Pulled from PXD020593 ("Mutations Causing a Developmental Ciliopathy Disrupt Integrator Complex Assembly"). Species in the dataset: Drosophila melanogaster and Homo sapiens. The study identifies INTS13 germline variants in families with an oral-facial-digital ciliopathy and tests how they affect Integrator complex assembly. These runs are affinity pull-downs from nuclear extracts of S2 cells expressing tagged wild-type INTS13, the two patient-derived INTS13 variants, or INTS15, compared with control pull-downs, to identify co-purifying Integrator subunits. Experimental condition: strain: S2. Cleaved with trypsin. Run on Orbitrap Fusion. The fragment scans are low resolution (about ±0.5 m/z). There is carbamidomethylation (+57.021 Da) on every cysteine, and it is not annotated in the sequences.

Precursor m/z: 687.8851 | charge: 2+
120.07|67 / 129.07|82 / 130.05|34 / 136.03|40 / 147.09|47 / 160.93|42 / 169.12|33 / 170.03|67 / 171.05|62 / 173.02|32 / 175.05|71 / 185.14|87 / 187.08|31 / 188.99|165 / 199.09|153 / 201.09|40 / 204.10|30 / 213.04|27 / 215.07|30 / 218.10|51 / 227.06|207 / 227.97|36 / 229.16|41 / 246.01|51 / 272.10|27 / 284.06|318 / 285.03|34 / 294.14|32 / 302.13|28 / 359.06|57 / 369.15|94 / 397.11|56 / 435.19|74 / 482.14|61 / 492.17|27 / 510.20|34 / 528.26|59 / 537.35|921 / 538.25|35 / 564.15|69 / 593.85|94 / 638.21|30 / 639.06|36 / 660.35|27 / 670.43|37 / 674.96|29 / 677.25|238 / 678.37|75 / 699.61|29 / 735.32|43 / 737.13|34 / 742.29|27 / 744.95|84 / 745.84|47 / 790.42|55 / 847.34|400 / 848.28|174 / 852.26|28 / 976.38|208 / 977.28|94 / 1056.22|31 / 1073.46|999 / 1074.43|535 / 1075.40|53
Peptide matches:
- TSIPEGILEFIR: very high
Mods: none
Elemental formula: C63H103N15O19
Monoisotopic mass: 1373.7555 Da
Error: +0.1 ppm
Backbone bonds with an ion: 9 of 11
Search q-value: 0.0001
Species: Drosophila melanogaster
Measured neutral mass: 1373.756 Da
Order not shown by the fragments: T1-S2, F10-I11
Matched peaks:
120.07|67 "imm(F)" / 129.07|82 "?" / 130.05|34 "?" / 136.03|40 "?" / 147.09|47 "?" / 160.93|42 "a2" / 169.12|33 "?" / 170.03|67 "?" / 171.05|62 "?" / 173.02|32 "?" / 175.05|71 "y1" / 185.14|87 "?" / 187.08|31 "?" / 188.99|165 "b2" / 199.09|153 "?" / 201.09|40 "?" / 204.10|30 "?" / 213.04|27 "?" / 215.07|30 "?" / 218.10|51 "?" / 227.06|207 "?" / 227.97|36 "?" / 229.16|41 "?" / 246.01|51 "?" / 272.10|27 "?" / 284.06|318 "b3-H2O" / 285.03|34 "?" / 294.14|32 "?" / 302.13|28 "b3" / 359.06|57 "?" / 369.15|94 "?" / 397.11|56 "?" / 435.19|74 "y3" / 482.14|61 "?" / 492.17|27 "?" / 510.20|34 "b5-H2O" / 528.26|59 "?" / 537.35|921 "y9^2+" / 538.25|35 "?" / 564.15|69 "y4" / 593.85|94 "y10^2+" / 638.21|30 "?" / 639.06|36 "?" / 660.35|27 "?" / 670.43|37 "?" / 674.96|29 "?" / 677.25|238 "y5" / 678.37|75 "y5 13C" / 699.61|29 "?" / 735.32|43 "?" / 737.13|34 "?" / 742.29|27 "?" / 744.95|84 "?" / 745.84|47 "?" / 790.42|55 "y6" / 847.34|400 "y7" / 848.28|174 "y7 13C" / 852.26|28 "?" / 976.38|208 "y8" / 977.28|94 "y8 13C" / 1056.22|31 "?" / 1073.46|999 "y9" / 1074.43|535 "y9 13C" / 1075.40|53 "?"